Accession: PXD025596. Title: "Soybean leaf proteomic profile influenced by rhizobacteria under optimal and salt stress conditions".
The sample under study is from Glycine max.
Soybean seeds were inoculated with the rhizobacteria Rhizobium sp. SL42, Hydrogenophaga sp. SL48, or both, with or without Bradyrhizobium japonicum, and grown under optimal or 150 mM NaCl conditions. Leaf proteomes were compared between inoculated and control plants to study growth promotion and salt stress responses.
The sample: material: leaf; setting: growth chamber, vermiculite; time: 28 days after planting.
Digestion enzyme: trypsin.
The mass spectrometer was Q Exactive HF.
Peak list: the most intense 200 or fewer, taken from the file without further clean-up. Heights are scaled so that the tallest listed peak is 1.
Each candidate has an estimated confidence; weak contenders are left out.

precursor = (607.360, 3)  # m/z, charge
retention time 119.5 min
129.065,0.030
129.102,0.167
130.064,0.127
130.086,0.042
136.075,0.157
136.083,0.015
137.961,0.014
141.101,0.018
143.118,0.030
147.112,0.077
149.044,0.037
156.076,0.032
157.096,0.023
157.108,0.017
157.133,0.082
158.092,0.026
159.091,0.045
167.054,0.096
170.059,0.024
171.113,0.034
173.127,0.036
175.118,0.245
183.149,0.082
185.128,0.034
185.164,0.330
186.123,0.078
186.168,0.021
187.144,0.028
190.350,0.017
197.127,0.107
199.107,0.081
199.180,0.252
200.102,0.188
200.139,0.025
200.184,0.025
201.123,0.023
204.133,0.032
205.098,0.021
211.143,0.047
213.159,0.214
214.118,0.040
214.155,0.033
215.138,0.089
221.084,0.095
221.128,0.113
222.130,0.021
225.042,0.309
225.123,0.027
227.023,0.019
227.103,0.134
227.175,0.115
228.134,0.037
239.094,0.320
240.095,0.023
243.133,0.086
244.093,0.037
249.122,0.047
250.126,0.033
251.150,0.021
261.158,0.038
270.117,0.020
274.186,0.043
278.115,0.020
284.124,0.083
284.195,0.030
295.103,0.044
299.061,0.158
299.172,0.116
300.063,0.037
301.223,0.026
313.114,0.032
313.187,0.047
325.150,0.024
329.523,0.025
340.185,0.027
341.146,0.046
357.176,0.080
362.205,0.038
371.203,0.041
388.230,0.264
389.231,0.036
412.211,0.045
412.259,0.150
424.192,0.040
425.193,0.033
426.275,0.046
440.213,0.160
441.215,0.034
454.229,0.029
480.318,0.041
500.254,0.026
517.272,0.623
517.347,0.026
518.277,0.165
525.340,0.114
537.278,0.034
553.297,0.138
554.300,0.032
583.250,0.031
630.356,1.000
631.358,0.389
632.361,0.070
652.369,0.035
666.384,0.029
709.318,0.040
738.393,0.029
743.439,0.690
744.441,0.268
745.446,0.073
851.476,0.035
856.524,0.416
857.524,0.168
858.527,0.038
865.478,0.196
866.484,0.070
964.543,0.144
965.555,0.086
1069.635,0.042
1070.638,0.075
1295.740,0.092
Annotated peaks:
* 129.102 = GV-CO internal
* 143.118 = VA-CO internal
* 157.096 = GV internal
* 157.108 = y1-H2O
* 158.092 = y1-NH3
* 171.113 = VA internal
* 175.118 = y1
* 183.149 = LP-CO internal
* 185.164 = a2
* 186.123 = NV-CO internal
* 186.168 = a2 iso1
* 199.107 = PE-CO internal
* 199.180 = LL-CO internal
* 200.102 = AQ internal
* 200.184 = LL-CO internal iso1
* 211.143 = LP internal
* 213.159 = b2
* 214.118 = NV internal
* 215.138 = LE-CO internal
* 225.123 = LE-H2O internal
* 227.103 = PE internal
* 227.175 = LL internal
* 243.133 = LE internal
* 244.093 = EN internal
* 274.186 = y2
* 284.124 = PEG internal
* 284.195 = b3
* 299.172 = VAQ internal
* 313.187 = AQL internal
* 340.185 = LPE internal
* 341.146 = PEGG internal
* 357.176 = LEN internal
* 371.203 = y3-NH3
* 388.230 = y3
* 389.231 = y3 iso1
* 412.259 = b4
* 440.213 = PEGGV internal
* 441.215 = PEGGV internal iso1
* 517.272 = y4
* 518.277 = y4 iso1
* 525.340 = b5
* 553.297 = PEGGVL internal
* 554.300 = PEGGVL internal iso1
* 630.356 = y5
* 631.358 = y5 iso1
* 632.361 = y5 iso2
* 743.439 = y6
* 744.441 = y6 iso1
* 745.446 = y6 iso2
* 856.524 = y7
* 857.524 = y7 iso1
* 858.527 = y7 iso2
* 865.478 = b9
* 866.484 = b9 iso1
* 964.543 = b10
* 1069.635 = y10
* 1295.740 = y12
Possible identities:
1. LVAQLPEGGVLLLENVR	0.99
Formula: C82H142N22O24
Calculated mass: 1819.0567 Da
Neutral mass: 1819.058 Da
Stretches of unproven order: L1-V2, P6-E7